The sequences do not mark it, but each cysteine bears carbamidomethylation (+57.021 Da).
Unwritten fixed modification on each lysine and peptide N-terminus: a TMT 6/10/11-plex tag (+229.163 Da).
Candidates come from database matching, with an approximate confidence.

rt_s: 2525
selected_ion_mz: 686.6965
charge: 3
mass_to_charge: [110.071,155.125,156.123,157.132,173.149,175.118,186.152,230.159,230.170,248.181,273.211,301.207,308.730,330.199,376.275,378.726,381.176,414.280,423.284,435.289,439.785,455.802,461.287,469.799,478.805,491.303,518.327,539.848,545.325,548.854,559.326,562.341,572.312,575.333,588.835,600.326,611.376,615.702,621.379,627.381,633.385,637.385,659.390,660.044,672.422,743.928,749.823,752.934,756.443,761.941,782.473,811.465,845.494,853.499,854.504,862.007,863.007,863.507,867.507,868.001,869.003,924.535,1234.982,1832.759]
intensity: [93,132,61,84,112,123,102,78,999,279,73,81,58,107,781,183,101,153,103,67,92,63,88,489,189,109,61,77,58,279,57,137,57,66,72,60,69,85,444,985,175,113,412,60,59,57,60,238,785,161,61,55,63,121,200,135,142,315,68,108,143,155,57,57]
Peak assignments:
230.170  tag ion
330.199  y4++
376.275  y1
378.726  y5++
381.176  int PPAD
435.289  b4-H3PO4++
491.303  y2
562.341  y3
575.333  y9-H3PO4++
659.390  y4
756.443  y5
924.535  y7
Assignment: GKS(ph)RS(ph)PAPPADK (prob. 99%)
Formula: C75[13C]12H149N20[15N]3O29P2; Share of listed intensity explained: 35%; Cleavages seen: 6 of 11; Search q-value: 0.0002; Organism: Homo sapiens; Stretches of unproven order: G1-S5, P6-A7

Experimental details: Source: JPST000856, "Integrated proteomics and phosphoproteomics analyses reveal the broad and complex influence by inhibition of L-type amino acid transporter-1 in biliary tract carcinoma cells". In terms of species, the sample is from Homo sapiens. Experimental condition: strain: HuCCT1; material: biliary tract cancer cells; extract: IMAC phosphopeptide enrichment. For digestion, trypsin was used. Which instrument? Q Exactive.